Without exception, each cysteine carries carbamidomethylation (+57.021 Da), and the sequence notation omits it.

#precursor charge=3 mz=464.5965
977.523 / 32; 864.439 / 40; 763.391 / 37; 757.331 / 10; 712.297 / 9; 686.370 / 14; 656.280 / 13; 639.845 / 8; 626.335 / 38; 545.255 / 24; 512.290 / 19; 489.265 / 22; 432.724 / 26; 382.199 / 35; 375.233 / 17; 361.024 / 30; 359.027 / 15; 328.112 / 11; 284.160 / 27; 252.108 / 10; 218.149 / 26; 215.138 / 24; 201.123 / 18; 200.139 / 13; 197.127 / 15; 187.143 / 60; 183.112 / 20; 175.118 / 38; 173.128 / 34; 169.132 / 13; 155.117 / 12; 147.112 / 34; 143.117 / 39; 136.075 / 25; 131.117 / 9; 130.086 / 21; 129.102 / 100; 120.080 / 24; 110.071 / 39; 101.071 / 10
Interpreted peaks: 175.118 -> y1 +R, 375.233 -> y3 +SL, 512.290 -> y4 +H, 626.335 -> y5 +N, 763.391 -> y6 +H, 382.199 -> y6^2+, 864.439 -> y7 +T, 432.724 -> y7^2+, 977.523 -> y8 +L, 489.265 -> y8^2+, 639.845 -> y11^2+ +STI, 201.123 -> b2 +LS, 183.112 -> b2-18, 284.160 -> b3-18, 173.128 -> a2, 187.143 -> internal-TI-28, 197.127 -> internal-TI-18, 215.138 -> internal-TI, 252.108 -> internal-HN, 110.071 -> immonium H
Rank 1: LSTILTHNHSLR
Match confidence: 0.99
Competing matches: none close
Mods: none | Chemical formula: C60H102N20O18 | Error: -0.3 ppm | Cleavages seen: 9 of 11 | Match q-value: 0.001 | Protein: NACHT, LRR and PYD domains-containing protein 3 (Nlrp3, Q8R4B8) | Location: 958-969 | Organism: Mus musculus | Observed mass: 1390.768 Da | Peptide ends: one end was not made by the enzyme | Stretches of unproven order: T3-I4, S10-L11

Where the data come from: In terms of species, the sample is from Mus musculus. Proteolysis was carried out with trypsin. For these measurements the instrument was Q Exactive HF and fragmentation was done by HCD.